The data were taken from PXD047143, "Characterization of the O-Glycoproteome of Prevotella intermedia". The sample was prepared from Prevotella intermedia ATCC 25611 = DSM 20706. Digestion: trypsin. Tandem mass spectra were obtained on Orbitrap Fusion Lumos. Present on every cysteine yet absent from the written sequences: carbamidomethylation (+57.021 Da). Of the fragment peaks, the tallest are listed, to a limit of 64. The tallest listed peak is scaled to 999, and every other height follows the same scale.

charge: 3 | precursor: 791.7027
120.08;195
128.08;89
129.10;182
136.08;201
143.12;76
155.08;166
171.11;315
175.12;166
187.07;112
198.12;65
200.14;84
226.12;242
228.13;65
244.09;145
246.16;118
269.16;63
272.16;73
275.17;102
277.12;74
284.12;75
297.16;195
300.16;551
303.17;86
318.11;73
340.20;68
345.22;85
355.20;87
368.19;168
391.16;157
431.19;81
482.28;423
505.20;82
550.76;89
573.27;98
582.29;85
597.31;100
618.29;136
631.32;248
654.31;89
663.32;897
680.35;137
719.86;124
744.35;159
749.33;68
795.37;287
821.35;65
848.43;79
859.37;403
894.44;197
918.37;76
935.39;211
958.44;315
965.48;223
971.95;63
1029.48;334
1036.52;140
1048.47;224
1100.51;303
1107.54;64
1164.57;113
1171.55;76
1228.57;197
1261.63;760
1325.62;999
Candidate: LGEMGGFENLPGAAAVDM[+15.9949]DHVAR, 99%
Molecular formula: C100H157N29O34S2
Monoisotopic mass: 2372.0889 Da
Precursor error: -1.1 ppm
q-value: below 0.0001
Order taken from the database: L1-G2, G5-E8
Peak identities: 120.08 is imm F; 143.12 is a2; 155.08 is int PG; 171.11 is b2; 175.12 is y1; 187.07 is int GE; 200.14 is int NL-CO; 226.12 is int PGA; 228.13 is int NL; 244.09 is int EN; 246.16 is y2; 272.16 is a3; 277.12 is int FE; 297.16 is int PGAA; 300.16 is b3; 318.11 is int GEM; 345.22 is y3; 368.19 is int PGAAA; 391.16 is int FEN; 431.19 is b4; 482.28 is y4; 550.76 is y10 2+; 597.31 is y5; 631.32 is y13-CH4SO 2+; 654.31 is y13-H2O 2+; 663.32 is y13 2+; 680.35 is y6-CH4SO; 719.86 is y14 2+; 744.35 is y6; 795.37 is y7-CH4SO; 821.35 is b8; 859.37 is y7; 894.44 is y8-CH4SO; 918.37 is b9-NH3; 935.39 is b9; 958.44 is y8; 965.48 is y9-CH4SO; 971.95 is y19 2+; 1029.48 is y9; 1036.52 is y10-CH4SO; 1048.47 is b10; 1100.51 is y10; 1164.57 is y12-CH4SO; 1171.55 is y11; 1228.57 is y12; 1261.63 is y13-CH4SO; 1325.62 is y13